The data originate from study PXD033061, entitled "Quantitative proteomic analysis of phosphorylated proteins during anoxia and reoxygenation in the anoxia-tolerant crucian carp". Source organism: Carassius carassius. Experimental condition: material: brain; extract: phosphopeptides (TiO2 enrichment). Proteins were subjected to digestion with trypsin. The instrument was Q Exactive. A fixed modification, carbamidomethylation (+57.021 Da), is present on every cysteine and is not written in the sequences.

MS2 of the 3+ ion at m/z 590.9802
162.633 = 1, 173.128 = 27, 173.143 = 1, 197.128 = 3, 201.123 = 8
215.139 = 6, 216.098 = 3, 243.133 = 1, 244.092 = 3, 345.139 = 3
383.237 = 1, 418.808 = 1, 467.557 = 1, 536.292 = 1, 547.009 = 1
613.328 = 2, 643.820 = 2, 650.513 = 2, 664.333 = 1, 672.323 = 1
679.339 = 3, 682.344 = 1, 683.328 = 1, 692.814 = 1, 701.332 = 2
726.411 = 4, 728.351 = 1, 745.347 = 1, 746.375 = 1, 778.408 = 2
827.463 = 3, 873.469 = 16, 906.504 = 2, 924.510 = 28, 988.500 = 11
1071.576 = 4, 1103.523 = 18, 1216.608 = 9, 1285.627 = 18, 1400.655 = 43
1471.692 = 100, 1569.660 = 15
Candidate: ELLTNEFPTLTEHVK, 99%
Monoisotopic mass: 1769.9200 Da
Explained intensity: 15%
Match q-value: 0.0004
Protein: Protein S100-B-like (LOC113040185, A0A6P6J2K7)
Residues: 35-49
Observed mass: 1769.919 Da
Residues the ladder does not order: E1-L2, L3-E6, T11-E12, H13-K15
Peaks accounted for:
383.24  y3
613.33  y5
726.41  y6
827.46  y7
924.51  y8
1071.58  y9
536.29  y9^2
243.13  b2
906.50  y8-18
683.33  b6-17
215.14  a2